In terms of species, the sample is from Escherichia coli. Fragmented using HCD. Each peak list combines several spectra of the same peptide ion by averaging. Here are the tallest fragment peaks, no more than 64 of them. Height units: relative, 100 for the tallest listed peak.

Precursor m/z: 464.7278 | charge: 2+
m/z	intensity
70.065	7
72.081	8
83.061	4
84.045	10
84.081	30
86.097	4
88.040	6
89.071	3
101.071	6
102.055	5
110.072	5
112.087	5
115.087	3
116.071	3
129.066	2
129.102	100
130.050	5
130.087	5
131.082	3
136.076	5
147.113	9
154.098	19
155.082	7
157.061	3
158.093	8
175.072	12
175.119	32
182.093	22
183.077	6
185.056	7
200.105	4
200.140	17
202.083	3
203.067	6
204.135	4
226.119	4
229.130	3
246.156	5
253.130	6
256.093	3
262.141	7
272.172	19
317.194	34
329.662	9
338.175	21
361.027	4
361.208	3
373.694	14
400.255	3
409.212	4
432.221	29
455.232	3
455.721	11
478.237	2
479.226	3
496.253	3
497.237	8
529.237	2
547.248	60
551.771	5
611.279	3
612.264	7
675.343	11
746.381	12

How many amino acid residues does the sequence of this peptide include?
Number of residues: 9.

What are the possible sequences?
Q(pyro)AAKDDAAR (0.99)

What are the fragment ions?
84.05 a1, 84.08 immonium K-NH3, 88.04 immonium D, 112.09 immonium R-NH3, 155.08 a2, 158.09 y1-NH3, 175.12 y1, 183.08 b2, 200.14 int. AK, 226.12 a3, 229.13 y2-NH3, 246.16 y2, 317.19 y3, 329.66 y6-NH3++, 338.18 y6++, 373.69 y7++, 409.21 y8++, 432.22 y4, 455.72 precursor-H2O++, 479.23 b5-H2O, 497.24 b5, 529.24 y5-H2O, 547.25 y5, 612.26 b6, 675.34 y6, 746.38 y7

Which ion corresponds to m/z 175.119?
The signal at m/z 175.119 is annotated y1: the last residue (R), charge 1+.

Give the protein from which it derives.
Major outer membrane lipoprotein Lpp (lpp, P69776), residues 56 to 64.